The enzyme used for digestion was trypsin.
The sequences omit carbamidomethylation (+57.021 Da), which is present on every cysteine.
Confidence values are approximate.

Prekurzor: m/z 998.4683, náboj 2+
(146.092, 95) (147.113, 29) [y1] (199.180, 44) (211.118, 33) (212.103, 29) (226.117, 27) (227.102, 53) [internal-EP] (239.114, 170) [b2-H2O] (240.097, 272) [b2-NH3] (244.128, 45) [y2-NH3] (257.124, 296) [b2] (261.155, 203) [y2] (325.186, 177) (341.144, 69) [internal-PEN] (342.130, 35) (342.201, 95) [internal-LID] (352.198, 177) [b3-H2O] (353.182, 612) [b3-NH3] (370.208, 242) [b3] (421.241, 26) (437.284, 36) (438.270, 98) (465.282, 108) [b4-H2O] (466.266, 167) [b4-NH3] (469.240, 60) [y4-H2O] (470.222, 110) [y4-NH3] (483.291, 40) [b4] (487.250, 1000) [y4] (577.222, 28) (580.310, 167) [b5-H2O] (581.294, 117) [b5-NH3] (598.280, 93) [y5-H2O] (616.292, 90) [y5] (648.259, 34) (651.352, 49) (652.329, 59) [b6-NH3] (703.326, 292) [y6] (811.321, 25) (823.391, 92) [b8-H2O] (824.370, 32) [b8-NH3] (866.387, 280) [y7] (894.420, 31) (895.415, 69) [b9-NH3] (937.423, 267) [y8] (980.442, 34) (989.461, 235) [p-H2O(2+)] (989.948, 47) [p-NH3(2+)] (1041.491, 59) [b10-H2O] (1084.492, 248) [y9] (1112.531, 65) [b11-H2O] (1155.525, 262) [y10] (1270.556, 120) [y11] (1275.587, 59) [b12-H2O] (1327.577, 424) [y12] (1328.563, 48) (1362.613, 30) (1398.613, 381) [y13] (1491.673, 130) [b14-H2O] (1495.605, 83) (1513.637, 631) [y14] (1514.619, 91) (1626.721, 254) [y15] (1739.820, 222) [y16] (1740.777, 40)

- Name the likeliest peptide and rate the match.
  QQLIDAGDAFAYSEPENK (near certain)